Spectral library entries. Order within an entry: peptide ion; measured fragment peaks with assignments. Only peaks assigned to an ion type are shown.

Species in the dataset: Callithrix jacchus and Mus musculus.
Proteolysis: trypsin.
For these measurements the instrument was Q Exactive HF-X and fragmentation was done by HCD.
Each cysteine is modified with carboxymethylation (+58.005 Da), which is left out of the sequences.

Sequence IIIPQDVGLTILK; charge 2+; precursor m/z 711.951
[227.175, 100.00] "b2+"
[199.180, 69.73] "a2+"
[1083.639, 56.30] "y10+"
[542.323, 40.70] "y10++"
[129.102, 30.69] "y1-H2O+"
[147.113, 22.50] "y1+"
[858.529, 14.95] "y8+"
[101.071, 13.98] "immonium Q"
[341.144, 12.60] "int. PQD"
[644.434, 8.70] "y6+"
[743.500, 8.54] "y7+"
[130.086, 8.36] "y1-NH3+"
[260.196, 7.87] "y2+"
[986.583, 7.64] "y9+"
[440.212, 7.29] "int. PQDV"
[1196.712, 5.76] "y11+"
Probability: 99%

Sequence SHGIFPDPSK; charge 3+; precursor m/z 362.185
[86.097, 100.00] "immonium L/I"
[120.081, 49.44] "immonium F"
[84.081, 27.95] "immonium K-NH3"
[110.071, 22.22] "immonium H"
[129.102, 20.45] "y1-H2O+"
[143.117, 20.14] "int. GI-CO"
[147.112, 16.83] "y1+"
[331.196, 15.67] "y3+"
[282.118, 9.47] "b3+"
[213.086, 7.81] "int. PD"
[130.086, 7.27] "y1-NH3+"
[225.098, 6.74] "b2+"
[395.201, 6.37] "b4+"
[543.273, 6.00] "y5+"
[234.144, 5.23] "y2+"
[542.267, 4.80] "b5+"
[171.112, 4.00] "int. GI"
[367.207, 3.76] "a4+"
[88.039, 3.67] "immonium D"
[490.257, 3.56] "y9-H2O++"
[185.091, 3.10] "int. PS"
[261.156, 2.44] "int. IF"
Probability: 99%

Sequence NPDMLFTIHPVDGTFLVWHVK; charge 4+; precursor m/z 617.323
[668.386, 100.00] "y5+"
[569.318, 84.52] "y4+"
[423.213, 51.22] "int. VWH"
[383.239, 43.48] "y3+"
[781.472, 39.04] "y6+"
[324.144, 37.96] "int. WH"
[237.134, 28.37] "int. HV"
[195.076, 27.93] "b2-NH3+"
[212.102, 27.47] "b2+"
[213.087, 25.32] "int. PD"
[310.104, 19.34] "b3-NH3+"
[246.181, 18.03] "y2+"
[219.079, 15.60] "int. DM-CO"
[928.529, 15.06] "y7+"
[209.140, 14.49] "int. HV-CO"
[522.281, 13.00] "int. VWHV"
[1397.735, 12.68] "y12+"
[458.167, 12.54] "b4+"
[344.127, 12.05] "int. PDM"
[221.128, 11.31] "int. FT-CO"
[309.119, 11.24] "b3-H2O+"
[352.198, 10.41] "int. TIH"
[197.128, 10.03] "int. PV"
[441.143, 9.70] "b4-NH3+"
[247.074, 9.68] "int. DM"
[327.128, 9.56] "b3+"
[499.265, 9.23] "int. FTIH"
[261.159, 8.97] "y6+++"
[249.123, 8.84] "int. FT"
[554.226, 8.00] "b5-NH3+"
[231.112, 7.87] "int. FT-H2O"
[571.249, 7.82] "b5+"
Probability: 99%

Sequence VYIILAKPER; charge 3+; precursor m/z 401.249
[175.119, 100.00] "y1+"
[86.097, 88.58] "immonium L/I"
[136.076, 47.69] "immonium Y"
[84.081, 36.96] "immonium K-NH3"
[84.045, 33.89] "immonium E-H2O"
[102.055, 33.73] "immonium E"
[713.432, 16.16] "y6+"
[235.145, 11.40] "a2+"
[600.346, 11.24] "y5+"
[158.092, 9.32] "y1-NH3+"
[826.516, 6.22] "y7+"
[357.218, 5.84] "y6++"
[529.306, 4.60] "y4+"
[112.087, 4.02] "immonium R-NH3"
[263.140, 3.95] "b2+"
[413.761, 3.42] "y7++"
[470.300, 3.01] "y8++"
Probability: 99%